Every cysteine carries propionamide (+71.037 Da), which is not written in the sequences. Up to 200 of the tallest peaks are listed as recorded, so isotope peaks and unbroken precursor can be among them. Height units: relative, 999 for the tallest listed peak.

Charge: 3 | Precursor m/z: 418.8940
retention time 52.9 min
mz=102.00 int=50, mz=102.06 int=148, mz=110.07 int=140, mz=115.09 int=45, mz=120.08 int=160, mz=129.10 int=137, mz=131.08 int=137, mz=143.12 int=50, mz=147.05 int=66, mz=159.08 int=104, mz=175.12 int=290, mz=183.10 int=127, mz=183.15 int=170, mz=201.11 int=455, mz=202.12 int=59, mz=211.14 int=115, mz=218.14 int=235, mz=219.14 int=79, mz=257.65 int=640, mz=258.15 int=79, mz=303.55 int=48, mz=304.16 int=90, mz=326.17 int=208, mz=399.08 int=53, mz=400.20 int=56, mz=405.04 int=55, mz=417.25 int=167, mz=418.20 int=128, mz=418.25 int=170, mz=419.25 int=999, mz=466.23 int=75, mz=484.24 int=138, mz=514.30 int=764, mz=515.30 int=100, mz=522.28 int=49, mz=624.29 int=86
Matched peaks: 175.12 (y1 +R), 304.16 (y2 +E), 417.25 (y3 +L), 514.30 (y4 +P), 257.65 (y4^2+), 159.08 (b2 +GT), 484.24 (b5 +PLD), 466.23 (b5-18), 624.29 (b7-18), 131.08 (a2), 183.15 (internal-PL-28), 211.14 (internal-PL), 326.17 (internal-PLD), 102.06 (Imm-E), 258.15 (y4^2+ 13C), 515.30 (y4 13C)
Leading candidate: GTPLDTGVPLER
Chance of being right: 99%
Runners-up: none found
Formula: C54H91N15O19
Explained intensity: 51%
Backbone bonds with an ion: 6 of 11
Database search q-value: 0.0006
Protein's organism: Bos taurus
Precursor neutral mass: 1253.660 Da
Order taken from the database: G1-T2, P3-D5, T6-V8

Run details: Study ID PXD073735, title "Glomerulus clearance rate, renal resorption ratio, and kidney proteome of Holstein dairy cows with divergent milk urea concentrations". The origin of the sample is Bos taurus. The sample: strain: German Holstein; material: kidney cortex and medulla; medium: total mixed ration, 15% crude protein. The peptides come from proteins digested with trypsin. Instrument = Q Exactive HF.